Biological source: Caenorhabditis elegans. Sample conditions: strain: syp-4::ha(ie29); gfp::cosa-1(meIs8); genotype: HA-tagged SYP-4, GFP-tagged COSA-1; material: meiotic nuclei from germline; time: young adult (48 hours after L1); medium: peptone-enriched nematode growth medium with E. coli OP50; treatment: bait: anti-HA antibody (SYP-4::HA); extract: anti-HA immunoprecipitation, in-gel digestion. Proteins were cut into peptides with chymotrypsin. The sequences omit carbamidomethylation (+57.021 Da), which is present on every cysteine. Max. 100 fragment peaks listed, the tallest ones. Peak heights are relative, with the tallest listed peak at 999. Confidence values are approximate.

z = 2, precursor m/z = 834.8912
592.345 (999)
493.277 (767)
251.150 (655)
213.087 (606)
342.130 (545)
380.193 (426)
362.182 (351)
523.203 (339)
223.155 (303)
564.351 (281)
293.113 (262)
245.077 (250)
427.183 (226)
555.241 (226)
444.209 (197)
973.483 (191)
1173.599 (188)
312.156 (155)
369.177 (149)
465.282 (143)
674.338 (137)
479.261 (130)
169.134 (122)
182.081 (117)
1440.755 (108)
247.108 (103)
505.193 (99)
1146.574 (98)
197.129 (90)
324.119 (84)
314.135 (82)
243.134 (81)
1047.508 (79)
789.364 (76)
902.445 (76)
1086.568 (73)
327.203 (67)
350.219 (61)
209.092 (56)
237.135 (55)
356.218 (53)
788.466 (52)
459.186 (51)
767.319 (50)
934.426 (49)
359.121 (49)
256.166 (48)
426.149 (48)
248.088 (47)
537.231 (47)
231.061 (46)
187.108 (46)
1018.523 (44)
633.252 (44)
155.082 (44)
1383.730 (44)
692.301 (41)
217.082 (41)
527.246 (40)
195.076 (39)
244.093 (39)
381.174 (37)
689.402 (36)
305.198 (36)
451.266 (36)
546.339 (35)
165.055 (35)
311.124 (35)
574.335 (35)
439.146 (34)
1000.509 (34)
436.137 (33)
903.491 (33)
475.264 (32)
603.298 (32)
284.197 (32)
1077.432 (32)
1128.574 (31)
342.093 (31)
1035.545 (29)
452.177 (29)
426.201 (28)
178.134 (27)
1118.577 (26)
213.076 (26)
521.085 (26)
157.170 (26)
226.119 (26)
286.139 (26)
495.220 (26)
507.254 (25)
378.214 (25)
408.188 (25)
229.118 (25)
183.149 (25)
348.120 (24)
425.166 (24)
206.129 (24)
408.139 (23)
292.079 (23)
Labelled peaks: y1+ +Y 182.08; y2+ +E 311.12; y3+ +D 426.15; y4+ +P 523.20; y9+ 1077.43; b2+ +HL 251.15; b3+ +E 380.19; b4+ +L 493.28; b5+ +V 592.35; b6+ +P 689.40; b7+ +V 788.47; b8+ +D 903.49; b9+ +D 1018.52; b10+ +Q 1146.57; y2-H2O+ 293.11; y3-H2O+ 408.14; y4-H2O+ 505.19; y5-H2O+ 633.25; b3-H2O+ 362.18; b4-H2O+ 475.26; b5-H2O+ 574.34; b9-H2O+ 1000.51; b10-H2O+ 1128.57; a2+ 223.16; a4+ 465.28; a5+ 564.35; a10+ 1118.58; int. VP-CO 169.13; int. VP 197.13; int. PD 213.09; int. DE-CO 217.08; int. QP 226.12; int. DD 231.06; int. LE 243.13; int. DQ 244.09; int. DE 245.08; int. PVD 312.16; int. PDE-H2O 324.12; int. PDE 342.13; int. LEL 356.22; int. DDQ 359.12; int. PVDD 427.18; int. PVDDQ 555.24
Proposed sequence: HLELVPVDDQPDEY
Est. probability: 0.99
Mods: none
Precursor mass error: -0.0 ppm
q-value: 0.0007
Source protein: Conserved regulator of innate immunity protein 3 (cri-3, Q21018)
Location: 140-153
Protein's organism: Caenorhabditis elegans
Neutral mass: 1667.768 Da
Stretches of unproven order: H1-L2